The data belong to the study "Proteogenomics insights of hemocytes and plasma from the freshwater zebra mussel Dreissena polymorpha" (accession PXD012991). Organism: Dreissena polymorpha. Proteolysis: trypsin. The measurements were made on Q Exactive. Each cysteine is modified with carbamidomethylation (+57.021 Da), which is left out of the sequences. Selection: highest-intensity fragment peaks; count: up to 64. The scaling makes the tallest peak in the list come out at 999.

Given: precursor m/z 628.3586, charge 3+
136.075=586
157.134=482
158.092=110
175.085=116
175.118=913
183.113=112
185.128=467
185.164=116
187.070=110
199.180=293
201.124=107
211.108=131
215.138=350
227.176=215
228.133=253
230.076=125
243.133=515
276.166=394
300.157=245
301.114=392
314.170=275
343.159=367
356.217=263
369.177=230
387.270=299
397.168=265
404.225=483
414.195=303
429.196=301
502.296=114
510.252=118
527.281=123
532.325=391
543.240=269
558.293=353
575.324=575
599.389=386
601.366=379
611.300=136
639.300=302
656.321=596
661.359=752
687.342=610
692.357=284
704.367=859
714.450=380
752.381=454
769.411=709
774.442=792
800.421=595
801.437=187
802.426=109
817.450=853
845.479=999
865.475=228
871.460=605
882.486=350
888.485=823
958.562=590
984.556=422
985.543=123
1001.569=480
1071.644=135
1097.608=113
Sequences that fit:
- LNDALEILLALEK[Carbamyl]QTR, 90%
Molecular formula: C82H143N23O27; Precursor error: +0.8 ppm; Intensity explained: 65%; Cleavages seen: 14 of 15; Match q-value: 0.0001; From protein: PCI domain-containing protein (DPMN_026575, A0A9D4LRE2); Species: Dreissena polymorpha; Neutral mass: 1882.054 Da; Order not fixed by the main ion series: L1-N2
Annotated peaks:
- y1, 175.118
- y5, 704.367
- y6, 817.450
- y7, 888.485
- b7, 769.411
- y5-NH3, 687.342
- y7-NH3, 871.460
- b6, 656.321
- y6-NH3, 800.421
- y4, 575.324
- int. LE, 243.133
- y3, 404.225
- int. AL-CO, 157.134
- y8, 1001.569
- int. AL, 185.128
- b7-NH3, 752.381
- y2, 276.166
- int. NDA, 301.114
- b3, 343.159
- y4-NH3, 558.293
- b8, 882.486
- int. LE-CO, 215.138
- b4, 414.195
- b6-NH3, 639.300
- int. DALE, 429.196
- int. IL-CO, 199.180
- int. ALE, 314.170
- b4-NH3, 397.168
- int. LEI, 356.217
- b2, 228.133
- int. DAL, 300.157
- int. IL, 227.176
- b2-NH3, 211.108
- int. ND, 230.076
- b5, 527.281
- b5-NH3, 510.252
- y1-NH3, 158.092
- int. DA, 187.070